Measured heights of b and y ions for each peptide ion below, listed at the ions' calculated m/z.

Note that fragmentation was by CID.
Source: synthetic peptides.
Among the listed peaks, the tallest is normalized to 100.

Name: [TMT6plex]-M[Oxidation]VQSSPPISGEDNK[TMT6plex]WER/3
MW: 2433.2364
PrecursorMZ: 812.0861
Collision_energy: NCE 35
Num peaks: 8
481.274 100 y5++
538.788 20 y6++
778.397 20 b5
780.404 60 y11++
828.931 60 y12++
915.963 20 y14++
1029.526 40 y16++
1130.570 40 b16++

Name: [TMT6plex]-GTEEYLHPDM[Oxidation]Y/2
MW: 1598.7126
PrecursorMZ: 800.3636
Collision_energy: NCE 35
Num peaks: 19
329.117 5 y2
444.144 2 y3
477.705 14 y7++
517.282 3 b3
530.269 7 b7++
541.196 48 y4
542.226 7 y8++
578.795 3 b8++
636.309 24 b9++
646.325 7 b4
678.255 14 y5
709.827 20 b10++
791.339 12 y6
809.388 8 b5
922.472 38 b6
954.403 2 y7
1059.531 100 b7
1083.445 1 y8
1271.611 2 b9

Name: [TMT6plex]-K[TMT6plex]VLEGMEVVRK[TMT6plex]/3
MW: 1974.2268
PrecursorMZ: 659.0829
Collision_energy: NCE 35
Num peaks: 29
343.752 14 b2++
365.760 43 y4++
376.276 76 y1
400.294 14 b3++
430.282 10 y5++
464.815 29 b4++
493.326 24 b5++
524.313 100 y7++
532.377 5 y2
558.846 24 b6++
587.428 29 b1
588.834 19 y8++
623.367 67 b7++
631.445 33 y3
645.376 57 y9++
672.902 24 b8++
686.497 14 b2
694.910 38 y10++
722.436 19 b9++
730.514 19 y4
799.581 19 b3
800.486 62 b10++
859.556 5 y5
928.623 52 b4
1047.618 14 y7
1116.685 5 b6
1176.661 5 y8
1245.728 14 b7
1289.745 5 y9

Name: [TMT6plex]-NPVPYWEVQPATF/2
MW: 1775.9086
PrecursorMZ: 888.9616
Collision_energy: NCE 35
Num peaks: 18
267.134 1 y2
344.213 3 b1
435.224 38 y4
441.266 2 b2
540.334 28 b3
563.282 8 y5
637.387 2 b4
662.351 3 y6
791.393 8 y7
800.450 8 b5
977.473 4 y8
986.530 14 b6
1115.572 9 b7
1214.641 19 b8
1237.589 18 y10
1342.699 100 b9
1433.710 2 y12
1510.789 1 b11

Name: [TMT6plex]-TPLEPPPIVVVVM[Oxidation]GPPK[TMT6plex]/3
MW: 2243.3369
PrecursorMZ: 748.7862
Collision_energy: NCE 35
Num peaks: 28
285.694 3 y3++
376.276 21 y1
387.723 2 y5++
437.257 5 y6++
473.328 10 y2
486.791 7 y7++
536.325 1 y8++
541.355 2 b3
570.381 100 y3
585.860 19 y9++
627.403 58 y4
642.402 19 y10++
670.397 13 b4
690.928 6 y11++
739.454 7 y12++
774.438 21 y5
787.981 2 y13++
852.502 2 y14++
864.503 2 b6
873.507 10 y6
909.044 4 y15++
957.570 3 y16++
961.556 17 b7
972.575 5 y7
1074.640 6 b8
1173.708 4 b9
1272.776 11 b10
1371.845 10 b11

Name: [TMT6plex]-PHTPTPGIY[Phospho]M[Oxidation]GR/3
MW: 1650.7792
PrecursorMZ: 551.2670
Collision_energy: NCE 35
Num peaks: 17
283.168 2 b3++
368.148 1 y5++
382.219 10 b5++
445.186 100 y7++
459.256 3 b7++
464.282 7 b2
495.709 1 y8++
515.798 4 b8++
544.236 1 y9++
565.330 11 b3
594.760 3 y10++
622.206 4 y4
735.290 3 y5
739.341 1 b11++
763.430 23 b5
792.311 5 y6
889.364 14 y7

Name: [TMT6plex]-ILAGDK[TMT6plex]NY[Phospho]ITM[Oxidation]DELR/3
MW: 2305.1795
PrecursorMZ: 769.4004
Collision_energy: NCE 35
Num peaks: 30
288.203 31 y2
343.254 14 b1
417.246 40 y3
456.338 13 b2
527.375 14 b3
528.845 12 b6++
532.273 8 y4
584.397 3 b4
585.866 11 b7++
625.760 1 y9++
679.308 3 y5
699.424 93 b5
707.381 27 b8++
763.923 10 b9++
780.356 3 y6
804.389 100 y10++
814.447 3 b10++
861.902 3 y11++
887.964 7 b11++
890.413 7 y12++
893.440 9 y7
925.931 14 y13++
945.478 66 b12++
982.474 25 y14++
1009.999 66 b13++
1056.682 1 b6
1066.541 13 b14++
1136.469 3 y8
1250.512 3 y9
1413.754 1 b8

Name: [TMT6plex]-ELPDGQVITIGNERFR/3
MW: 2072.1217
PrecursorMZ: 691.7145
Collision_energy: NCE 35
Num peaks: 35
239.648 26 y3++
304.169 3 y4++
322.187 14 y2
359.213 50 b1
361.191 2 y5++
389.701 5 y6++
446.243 8 y7++
472.297 95 b2
478.288 14 y3
496.767 15 y8++
553.309 18 y9++
569.350 3 b3
602.844 14 y10++
607.331 3 y4
666.873 5 y11++
684.377 74 b4
695.383 52 y12++
721.374 8 y5
741.398 14 b5
752.897 6 y13++
778.395 32 y6
801.423 83 y14++
857.965 41 y15++
869.457 100 b6
876.478 45 b14++
891.480 12 y7
950.012 36 b15++
968.525 53 b7
992.527 23 y8
1081.609 15 b8
1105.611 9 y9
1182.657 5 b9
1204.680 2 y10
1295.741 3 b10
1595.848 9 b13

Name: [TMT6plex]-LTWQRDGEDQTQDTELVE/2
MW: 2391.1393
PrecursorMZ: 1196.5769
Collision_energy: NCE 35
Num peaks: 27
444.302 3 b2
630.381 2 b3
665.833 10 b9++
729.862 2 b10++
758.440 4 b4
780.386 2 b11++
844.416 8 b12++
901.929 84 b13++
914.541 10 b5
934.436 1 y8
952.453 9 b14++
1016.974 66 b15++
1025.453 1 y17++
1029.568 100 b6
1062.495 1 y9
1073.516 90 b16++
1086.589 2 b7
1123.050 85 b17++
1215.632 5 b8
1330.659 38 b9
1363.586 8 y12
1458.718 3 b10
1559.765 2 b11
1634.714 2 y14
1687.824 2 b12
1802.851 2 b13
1948.852 2 y16

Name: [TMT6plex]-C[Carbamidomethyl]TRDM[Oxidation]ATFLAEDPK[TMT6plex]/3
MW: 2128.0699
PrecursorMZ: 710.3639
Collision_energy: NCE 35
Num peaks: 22
376.276 6 y1
381.692 6 b4++
455.210 3 b5++
473.328 94 y2
491.249 1 b2
524.797 1 y7++
541.252 1 b7++
588.355 5 y3
610.840 1 y9++
614.786 6 b8++
647.350 1 b3
671.328 17 b9++
684.358 1 y10++
717.398 4 y4
741.871 1 y11++
762.377 3 b4
771.368 10 b11++
788.435 8 y5
819.922 5 y12++
828.882 100 b12++
870.445 1 y13++
901.519 1 y6

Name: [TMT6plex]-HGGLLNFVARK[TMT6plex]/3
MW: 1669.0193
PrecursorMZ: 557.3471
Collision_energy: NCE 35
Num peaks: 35
188.642 4 y1++
241.140 2 b3++
297.682 4 b4++
302.211 1 y3++
351.745 2 y4++
354.224 6 b5++
367.229 21 b1
376.276 24 y1
411.245 34 b6++
424.251 4 b2
425.279 4 y5++
481.272 9 b3
482.301 5 y6++
484.779 27 b7++
532.377 5 y2
534.314 22 b8++
538.843 9 y7++
569.832 2 b9++
594.356 14 b4
595.385 6 y8++
603.414 16 y3
623.895 10 y9++
647.883 22 b10++
652.406 100 y10++
702.482 4 y4
707.440 7 b5
821.483 8 b6
849.551 2 y5
963.594 3 y6
968.552 4 b7
1067.620 2 b8
1076.678 1 y7
1138.657 2 b9
1246.783 1 y9
1303.805 3 y10